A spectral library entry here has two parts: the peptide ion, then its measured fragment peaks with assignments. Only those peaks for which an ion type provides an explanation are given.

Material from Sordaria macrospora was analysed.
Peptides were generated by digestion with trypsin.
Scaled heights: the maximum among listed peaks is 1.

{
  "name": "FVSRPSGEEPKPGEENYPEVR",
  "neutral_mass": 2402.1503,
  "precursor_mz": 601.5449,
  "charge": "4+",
  "ions": {"219.149": [0.41, "a2"],"226.154": [0.14, "int PK"],"244.139": [0.02, "int SR"],"247.145": [0.07, "b2"],"256.177": [0.03, "y2-H2O"],"274.187": [0.35, "y2"],"284.126": [0.06, "int PGE"],"403.231": [0.08, "y3"],"413.167": [0.08, "int GEEP"],"483.255": [0.05, "y4-NH3"],"490.275": [0.03, "b4"],"500.282": [1.00, "y4"],"527.209": [0.10, "int PGEEN"],"638.313": [0.03, "int PKPGEE"],"663.346": [0.11, "y5"],"719.676": [0.04, "y19³⁺"],"752.698": [0.02, "y20³⁺"],"777.389": [0.08, "y6"],"842.404": [0.11, "b8-H2O"],"860.423": [0.10, "b8"],"862.404": [0.04, "b16-NH3²⁺"],"906.427": [0.05, "y7"],"989.467": [0.29, "b9"],"1086.523": [0.02, "b10"],"1092.485": [0.05, "y9"],"1189.549": [0.38, "y10"],"1214.604": [0.07, "b11"],"1740.813": [0.26, "b16"]}
}
Est. probability: 0.99

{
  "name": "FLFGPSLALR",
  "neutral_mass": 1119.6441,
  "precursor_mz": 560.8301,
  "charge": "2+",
  "ions": {"86.097": [0.24, "Imm-L/I"],"120.081": [0.69, "Imm-F"],"175.119": [0.08, "y1"],"177.102": [0.01, "int FG-CO"],"205.097": [0.02, "int FG"],"233.165": [0.75, "a2"],"261.160": [0.30, "b2"],"318.181": [0.02, "int LFG"],"328.708": [0.12, "y6²⁺"],"357.220": [0.02, "y7²⁺"],"359.238": [0.05, "y3"],"408.225": [0.02, "b3"],"472.323": [0.04, "y4"],"639.379": [0.01, "y6-NH3"],"656.408": [0.30, "y6"],"696.403": [0.02, "y7-NH3"],"713.429": [0.61, "y7"],"842.487": [0.01, "y8-H2O"],"843.463": [0.02, "y8-NH3"],"860.499": [1.00, "y8"],"973.585": [0.03, "y9"]}
}
Est. probability: 0.99